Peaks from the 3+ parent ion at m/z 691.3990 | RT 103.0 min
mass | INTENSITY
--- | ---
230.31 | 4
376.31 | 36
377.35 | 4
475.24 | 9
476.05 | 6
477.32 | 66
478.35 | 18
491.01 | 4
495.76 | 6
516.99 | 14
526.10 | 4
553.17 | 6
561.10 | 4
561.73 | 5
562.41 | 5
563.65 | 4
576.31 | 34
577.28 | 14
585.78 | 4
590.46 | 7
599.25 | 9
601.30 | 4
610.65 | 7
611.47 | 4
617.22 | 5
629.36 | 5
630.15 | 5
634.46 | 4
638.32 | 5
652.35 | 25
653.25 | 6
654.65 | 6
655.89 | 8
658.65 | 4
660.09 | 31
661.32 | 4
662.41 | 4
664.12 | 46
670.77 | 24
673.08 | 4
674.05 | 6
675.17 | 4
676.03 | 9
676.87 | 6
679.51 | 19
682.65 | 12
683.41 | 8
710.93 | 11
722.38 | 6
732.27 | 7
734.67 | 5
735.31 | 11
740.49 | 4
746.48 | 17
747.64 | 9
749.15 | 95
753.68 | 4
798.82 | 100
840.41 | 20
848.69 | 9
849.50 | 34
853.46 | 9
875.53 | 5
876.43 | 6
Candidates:
1. [TMT6plex]-VSHVPAETFEGLVTK[TMT6plex], almost certain, 99%
Mods: a TMT 6/10/11-plex tag on the N-terminus and a TMT 6/10/11-plex tag on K15 | Mass error: +1.6 ppm | Backbone bonds with an ion: 7 of 14 | Source protein: DNA repair protein RAD50 (PAPYR_561, A0ABQ8UTX3) | Protein positions: 140-154 | Protein's organism: Paratrimastix pyriformis | Cleavage: one end was not made by the enzyme | Order not fixed by the main ion series: V1-V4, P5-E7, T8-F9, G11-L12
Explained peaks: 798.82 is b13^2+ | 749.15 is b12^2+ | 477.32 is y2 | 664.12 is b10^2+ | 376.31 is y1 | 576.31 is y3 | 652.35 is b4 | 840.41 is b14-18^2+ or b14-17^2+ | 478.35 is y2 M+1 | 746.48 is y5 | 577.28 is y3 M+1 | 516.99 is b8-18^2+ | 710.93 is y11^2+ | 599.25 is b9^2+ | 475.24 is b7^2+ | 747.64 is y5 M+1 | 653.25 is b4 M+1 | 562.41 is y8^2+ | 875.53 is y6 | 377.35 is y1 M+1

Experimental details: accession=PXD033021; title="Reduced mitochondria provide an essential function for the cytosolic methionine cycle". Organism: Paratrimastix pyriformis. Sample conditions: material: cells; tmt channels: differential centrifugation subcellular fractions (LOPIT). Proteolysis: trypsin. These are CID spectra acquired on Orbitrap Fusion. Fragment m/z values are accurate only to about 0.5.